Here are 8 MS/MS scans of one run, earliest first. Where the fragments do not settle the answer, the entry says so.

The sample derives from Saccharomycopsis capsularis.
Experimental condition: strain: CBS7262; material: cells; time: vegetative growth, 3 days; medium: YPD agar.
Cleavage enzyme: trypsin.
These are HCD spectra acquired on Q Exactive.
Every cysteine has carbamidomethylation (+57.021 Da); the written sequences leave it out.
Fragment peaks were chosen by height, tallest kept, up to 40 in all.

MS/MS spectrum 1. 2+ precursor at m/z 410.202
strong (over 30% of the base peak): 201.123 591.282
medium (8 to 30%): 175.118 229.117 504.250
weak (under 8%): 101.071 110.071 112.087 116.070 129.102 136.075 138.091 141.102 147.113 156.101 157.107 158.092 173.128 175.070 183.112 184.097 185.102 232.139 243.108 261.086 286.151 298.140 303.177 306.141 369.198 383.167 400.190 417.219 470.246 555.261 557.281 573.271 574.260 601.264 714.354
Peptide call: DLSSNQR
How sure: fairly high
Peak labels: Imm-Q at 101.071, Imm-R-17 at 112.087, y1-18 at 157.107, y1-17 at 158.092, int. SS at 175.070, y1 at 175.118, a2 at 201.123, b2 at 229.117, int. NQ at 243.108, y2-17 at 286.151, b3-18 at 298.140, y2 at 303.177, y3-17 at 400.190, y3 at 417.219, y4 at 504.250, y5-18 at 573.271, y5-17 at 574.260, y5 at 591.282

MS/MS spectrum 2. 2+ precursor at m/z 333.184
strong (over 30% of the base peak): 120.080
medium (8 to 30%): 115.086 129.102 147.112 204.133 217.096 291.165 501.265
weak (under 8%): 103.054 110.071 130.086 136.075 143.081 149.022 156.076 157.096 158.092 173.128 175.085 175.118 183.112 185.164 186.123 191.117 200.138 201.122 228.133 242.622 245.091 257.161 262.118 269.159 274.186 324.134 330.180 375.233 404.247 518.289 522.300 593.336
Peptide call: unassigned

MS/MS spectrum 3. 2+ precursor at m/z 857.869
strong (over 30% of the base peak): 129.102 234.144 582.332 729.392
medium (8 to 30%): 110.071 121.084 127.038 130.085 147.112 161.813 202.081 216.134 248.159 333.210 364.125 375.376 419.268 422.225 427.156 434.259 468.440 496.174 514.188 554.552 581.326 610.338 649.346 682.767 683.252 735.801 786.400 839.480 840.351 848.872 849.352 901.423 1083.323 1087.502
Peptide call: unidentified

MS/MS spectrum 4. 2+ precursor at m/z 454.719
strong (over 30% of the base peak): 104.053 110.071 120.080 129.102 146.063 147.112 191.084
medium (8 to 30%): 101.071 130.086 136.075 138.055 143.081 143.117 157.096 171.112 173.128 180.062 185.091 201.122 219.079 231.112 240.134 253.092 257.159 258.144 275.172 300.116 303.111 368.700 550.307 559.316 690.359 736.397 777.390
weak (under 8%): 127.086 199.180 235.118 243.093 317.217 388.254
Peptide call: MSMGNIQK
How sure: fairly high
Peak labels: Imm-Q at 101.071, Imm-M at 104.053, y1-18 at 129.102, y1-17 at 130.086, y1 at 147.112, a2 at 191.084, b2 at 219.079, y2-18 at 257.159, y2-17 at 258.144, y2 at 275.172, int. MGN at 303.111, y3 at 388.254, y5 at 559.316, y6 at 690.359, y7 at 777.390

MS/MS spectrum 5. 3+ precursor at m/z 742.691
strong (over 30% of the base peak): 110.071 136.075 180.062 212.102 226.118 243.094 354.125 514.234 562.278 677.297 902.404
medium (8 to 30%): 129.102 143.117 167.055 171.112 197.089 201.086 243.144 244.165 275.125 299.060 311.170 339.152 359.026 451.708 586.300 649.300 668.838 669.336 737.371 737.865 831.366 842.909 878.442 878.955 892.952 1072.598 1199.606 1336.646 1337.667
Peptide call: unknown

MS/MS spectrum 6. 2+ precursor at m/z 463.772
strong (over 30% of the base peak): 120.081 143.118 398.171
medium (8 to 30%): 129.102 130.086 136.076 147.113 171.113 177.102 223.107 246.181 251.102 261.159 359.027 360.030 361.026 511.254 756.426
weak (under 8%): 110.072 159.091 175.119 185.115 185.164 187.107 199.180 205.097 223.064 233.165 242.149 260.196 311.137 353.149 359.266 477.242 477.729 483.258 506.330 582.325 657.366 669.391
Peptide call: AVSYFLVK
How sure: fairly high
Peak labels: Imm-F at 120.081, y1-18 at 129.102, y1-17 at 130.086, Imm-Y at 136.076, a2 at 143.118, y1 at 147.113, b2 at 171.113, int. VS at 187.107, int. SY-28 at 223.107, int. FL-28 at 233.165, y2 at 246.181, int. SY at 251.102, int. FL at 261.159, int. YF at 311.137, y3 at 359.266, int. SYF at 398.171, y4 at 506.330, int. SYFL at 511.254, y5 at 669.391, y6 at 756.426

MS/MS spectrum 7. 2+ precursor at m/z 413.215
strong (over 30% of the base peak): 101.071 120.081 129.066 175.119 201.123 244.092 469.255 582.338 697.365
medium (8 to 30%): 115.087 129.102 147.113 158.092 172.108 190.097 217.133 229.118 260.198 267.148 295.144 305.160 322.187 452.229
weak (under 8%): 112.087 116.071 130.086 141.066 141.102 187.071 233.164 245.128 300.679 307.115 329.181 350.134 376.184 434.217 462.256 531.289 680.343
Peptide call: GADIFFR
How sure: fairly high
Peak labels: a2 at 101.071, Imm-R-17 at 112.087, Imm-F at 120.081, b2 at 129.066, y1-17 at 158.092, y1 at 175.119, int. AD at 187.071, int. DI-28 at 201.123, int. DI at 229.118, b3 at 244.092, int. FF-28 at 267.148, int. FF at 295.144, y2-17 at 305.160, y2 at 322.187, int. DIF at 376.184, y3-17 at 452.229, y3 at 469.255, y4 at 582.338, y5-17 at 680.343, y5 at 697.365

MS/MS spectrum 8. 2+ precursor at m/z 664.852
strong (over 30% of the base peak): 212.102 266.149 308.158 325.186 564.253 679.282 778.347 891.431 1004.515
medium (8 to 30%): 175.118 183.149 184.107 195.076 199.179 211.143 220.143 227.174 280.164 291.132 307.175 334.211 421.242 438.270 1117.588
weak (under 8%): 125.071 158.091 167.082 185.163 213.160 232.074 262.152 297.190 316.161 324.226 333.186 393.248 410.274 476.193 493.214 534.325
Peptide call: none found